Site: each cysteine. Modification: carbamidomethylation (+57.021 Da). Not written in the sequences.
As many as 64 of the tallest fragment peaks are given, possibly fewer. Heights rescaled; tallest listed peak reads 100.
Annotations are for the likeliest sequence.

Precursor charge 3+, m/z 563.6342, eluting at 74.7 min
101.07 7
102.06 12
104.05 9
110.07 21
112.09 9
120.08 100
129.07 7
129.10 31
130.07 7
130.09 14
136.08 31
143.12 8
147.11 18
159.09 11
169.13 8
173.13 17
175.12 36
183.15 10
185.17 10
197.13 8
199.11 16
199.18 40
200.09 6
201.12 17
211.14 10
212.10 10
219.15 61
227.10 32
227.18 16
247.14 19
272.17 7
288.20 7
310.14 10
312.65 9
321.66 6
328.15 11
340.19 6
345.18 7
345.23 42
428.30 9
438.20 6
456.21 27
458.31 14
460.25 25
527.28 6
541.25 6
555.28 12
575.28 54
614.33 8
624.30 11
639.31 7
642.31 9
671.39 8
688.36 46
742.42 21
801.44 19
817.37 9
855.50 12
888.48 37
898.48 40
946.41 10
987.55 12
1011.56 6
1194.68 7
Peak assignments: Imm-Q 101.07, Imm-E 102.06, Imm-R-NH3 112.09, Imm-F 120.08, internal VP-CO 169.13, internal SL-CO 173.13, y1 175.12, internal VP 197.13, internal PE-CO 199.11, internal LL-CO 199.18, internal SL 201.12, a2 219.15, internal PE 227.10, internal LL 227.18, b2 247.14, y2 288.20, internal PET-H2O 310.14, internal PET 328.15, y3 345.23, internal PETQ 456.21, y4 460.25, internal PETQV 555.28, y5 575.28, internal PETQVS 642.31, y6 688.36, y7 801.44, y8 888.48, y9 987.55
ID: FVPETQVSLLDN[Deamidated]GLR (0.99)
PTMs: deamidation on N12
Monoisotopic mass: 1687.8781 Da
Explained intensity: 63%
Bond coverage: 10 of 14
Protein's organism: Homo sapiens
Precursor neutral mass: 1687.881 Da
Order taken from the database: F1-V2, P3-Q6

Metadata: This one is from Homo sapiens. Conditions of this sample: material: kidney tissue; method: LC-MS/MS, Q Exactive HF. For these spectra the fragmentation method was HCD.